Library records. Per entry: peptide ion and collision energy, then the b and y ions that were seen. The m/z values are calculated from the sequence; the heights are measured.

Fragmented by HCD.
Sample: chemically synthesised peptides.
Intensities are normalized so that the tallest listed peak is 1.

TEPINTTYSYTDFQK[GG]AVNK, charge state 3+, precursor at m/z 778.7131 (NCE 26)
* 147.113 (0.23) = y(1)
* 231.098 (0.57) = b(2)
* 261.156 (0.36) = y(2)
* 360.224 (0.14) = y(3)
* 431.261 (0.16) = y(4)
* 474.767 (0.11) = y(7)++
* 582.804 (0.07) = y(9)++
* 664.336 (0.11) = y(10)++
* 673.399 (0.27) = y(5)
* 801.458 (0.18) = y(6)
* 839.907 (0.15) = y(13)++
* 890.431 (0.16) = y(14)++
* 947.453 (0.63) = y(15)++
* 948.526 (0.16) = y(7)
* 1003.995 (0.09) = y(16)++
* 1052.521 (1.00) = y(17)++
* 1063.553 (0.24) = y(8)
* 1164.601 (0.24) = y(9)
* 1327.664 (0.11) = y(10)
* 1414.696 (0.12) = y(11)
* 1577.759 (0.09) = y(12)

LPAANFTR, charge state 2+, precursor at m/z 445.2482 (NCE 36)
* 175.119 (0.15) = y(1)
* 211.144 (0.07) = b(2)
* 276.167 (0.03) = y(2)
* 282.181 (0.02) = b(3)
* 388.706 (0.18) = y(7)++
* 423.235 (0.09) = y(3)
* 537.278 (0.17) = y(4)
* 608.315 (0.62) = y(5)
* 679.352 (1.00) = y(6)
* 776.405 (0.25) = y(7)

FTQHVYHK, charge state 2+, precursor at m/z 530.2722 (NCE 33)
* 249.123 (0.48) = b(2)
* 307.158 (0.19) = b(5)++
* 447.235 (1.00) = y(3)
* 456.738 (0.70) = y(7)++
* 514.241 (0.46) = b(4)
* 546.303 (0.40) = y(4)
* 613.309 (0.95) = b(5)
* 683.362 (0.69) = y(5)
* 811.421 (0.45) = y(6)
* 912.469 (0.25) = y(7)

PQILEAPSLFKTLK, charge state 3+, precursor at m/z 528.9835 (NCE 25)
* 147.113 (0.11) = y(1)
* 226.119 (0.78) = b(2)
* 318.708 (0.06) = y(5)++
* 339.203 (0.28) = b(3)
* 361.245 (0.06) = y(3)
* 375.250 (0.06) = y(6)++
* 452.287 (0.11) = b(4)
* 467.292 (1.00) = y(8)++
* 489.340 (0.06) = y(4)
* 502.811 (0.33) = y(9)++
* 567.332 (0.11) = y(10)++
* 581.329 (0.22) = b(5)
* 623.874 (0.22) = y(11)++
* 636.408 (0.17) = y(5)
* 652.366 (0.22) = b(6)
* 680.416 (0.44) = y(12)++
* 744.445 (0.11) = y(13)++
* 749.492 (0.06) = y(6)
* 836.524 (0.11) = y(7)
* 933.577 (0.17) = y(8)

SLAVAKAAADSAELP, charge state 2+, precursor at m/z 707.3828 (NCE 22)
* 116.071 (0.32) = y(1)
* 201.123 (0.05) = b(2)
* 229.155 (0.23) = y(2)
* 272.160 (0.07) = b(3)
* 371.229 (0.06) = b(4)
* 442.266 (0.04) = b(5)
* 493.269 (0.05) = b(11)++
* 528.788 (0.15) = b(12)++
* 570.361 (0.02) = b(6)
* 593.309 (1.00) = b(13)++
* 649.851 (0.30) = b(14)++
* 702.330 (0.01) = y(7)
* 712.435 (0.10) = b(8)
* 783.472 (0.06) = b(9)
* 898.499 (0.04) = b(10)
* 985.531 (0.06) = b(11)
* 1043.537 (0.02) = y(11)
* 1056.568 (0.05) = b(12)
* 1185.611 (0.57) = b(13)
* 1298.695 (0.25) = b(14)

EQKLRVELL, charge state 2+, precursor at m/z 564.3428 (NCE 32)
* 132.102 (0.37) = y(1)
* 245.186 (0.38) = y(2)
* 258.108 (0.23) = b(2)
* 435.792 (0.22) = y(7)++
* 442.253 (0.12) = b(7)++
* 498.795 (0.16) = b(8)++
* 499.287 (0.17) = b(4)
* 629.398 (0.49) = y(5)
* 655.389 (0.08) = b(5)
* 742.482 (0.84) = y(6)
* 754.457 (0.07) = b(6)
* 870.577 (1.00) = y(7)
* 883.500 (0.36) = b(7)
* 996.584 (0.16) = b(8)

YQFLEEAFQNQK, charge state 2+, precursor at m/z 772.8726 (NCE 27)
* 147.113 (0.03) = y(1)
* 275.171 (0.04) = y(2)
* 292.129 (1.00) = b(2)
* 389.214 (0.19) = y(3)
* 439.198 (0.38) = b(3)
* 517.273 (0.11) = y(4)
* 552.282 (0.05) = b(4)
* 627.312 (0.02) = y(10)++
* 664.341 (0.19) = y(5)
* 681.324 (0.03) = b(5)
* 691.341 (0.02) = y(11)++
* 735.378 (0.21) = y(6)
* 810.367 (0.02) = b(6)
* 864.421 (0.24) = y(7)
* 881.404 (0.02) = b(7)
* 993.464 (0.34) = y(8)
* 1028.472 (0.01) = b(8)
* 1106.548 (0.25) = y(9)
* 1253.616 (0.50) = y(10)

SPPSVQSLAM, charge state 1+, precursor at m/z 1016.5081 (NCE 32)
* 150.058 (0.05) = y(1)
* 185.092 (1.00) = b(2)
* 221.095 (0.12) = y(2)
* 282.145 (0.83) = b(3)
* 334.180 (0.02) = y(3)
* 369.177 (0.50) = b(4)
* 468.245 (0.53) = b(5)
* 549.270 (0.11) = y(5)
* 596.304 (0.90) = b(6)
* 683.336 (0.37) = b(7)
* 796.420 (0.55) = b(8)
* 832.423 (0.19) = y(8)
* 867.457 (0.37) = b(9)
* 929.476 (0.64) = y(9)

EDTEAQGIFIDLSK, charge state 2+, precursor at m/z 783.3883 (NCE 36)
* 147.113 (0.30) = y(1)
* 234.145 (0.78) = y(2)
* 245.077 (0.55) = b(2)
* 346.124 (0.29) = b(3)
* 347.229 (0.60) = y(3)
* 418.250 (0.02) = y(7)++
* 462.256 (1.00) = y(4)
* 475.167 (0.10) = b(4)
* 546.204 (0.07) = b(5)
* 575.340 (0.48) = y(5)
* 722.408 (0.75) = y(6)
* 731.284 (0.04) = b(7)
* 835.492 (0.13) = y(7)
* 892.514 (0.63) = y(8)
* 1020.572 (0.12) = y(9)
* 1091.609 (0.25) = y(10)
* 1220.652 (0.04) = y(11)
* 1321.700 (0.02) = y(12)

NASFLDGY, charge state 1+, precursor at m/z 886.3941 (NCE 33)
* 182.081 (0.12) = y(1)
* 186.087 (1.00) = b(2)
* 239.103 (0.31) = y(2)
* 273.119 (0.38) = b(3)
* 354.130 (0.16) = y(3)
* 420.188 (0.17) = b(4)
* 533.272 (0.12) = b(5)

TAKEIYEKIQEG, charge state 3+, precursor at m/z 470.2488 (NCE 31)
* 173.092 (0.36) = b(2)
* 205.082 (0.16) = y(2)
* 272.160 (0.05) = b(5)++
* 301.187 (0.11) = b(3)
* 333.140 (0.11) = y(3)
* 418.213 (0.06) = b(7)++
* 430.230 (0.56) = b(4)
* 446.225 (0.05) = y(4)
* 482.261 (0.14) = b(8)++
* 538.803 (0.16) = b(9)++
* 543.314 (1.00) = b(5)
* 574.320 (0.35) = y(5)
* 602.832 (0.31) = b(10)++
* 618.827 (0.10) = y(10)++
* 654.346 (0.09) = y(11)++
* 667.354 (0.06) = b(11)++
* 703.362 (0.43) = y(6)
* 706.377 (0.18) = b(6)
* 835.420 (0.16) = b(7)
* 866.425 (0.11) = y(7)

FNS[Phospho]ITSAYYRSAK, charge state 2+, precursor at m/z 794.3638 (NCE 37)
* 147.113 (0.08) = y(1)
* 218.150 (0.03) = y(2)
* 262.119 (0.19) = b(2)
* 305.182 (0.05) = y(3)
* 429.117 (0.06) = b(3)
* 461.283 (0.07) = y(4)
* 473.243 (0.03) = y(8)++
* 523.767 (0.03) = y(9)++
* 624.346 (0.15) = y(5)
* 787.410 (0.30) = y(6)
* 858.447 (0.27) = y(7)
* 945.479 (0.53) = y(8)
* 1046.526 (1.00) = y(9)
* 1159.611 (0.17) = y(10)

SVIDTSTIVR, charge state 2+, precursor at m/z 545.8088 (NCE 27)
* 175.119 (0.05) = y(1)
* 187.108 (0.56) = b(2)
* 274.187 (0.03) = y(2)
* 300.192 (0.08) = b(3)
* 387.271 (0.03) = y(3)
* 415.219 (0.03) = b(4)
* 452.759 (0.11) = y(8)++
* 488.319 (0.08) = y(4)
* 516.266 (0.02) = b(5)
* 575.351 (0.21) = y(5)
* 676.399 (0.43) = y(6)
* 791.426 (0.86) = y(7)
* 904.510 (1.00) = y(8)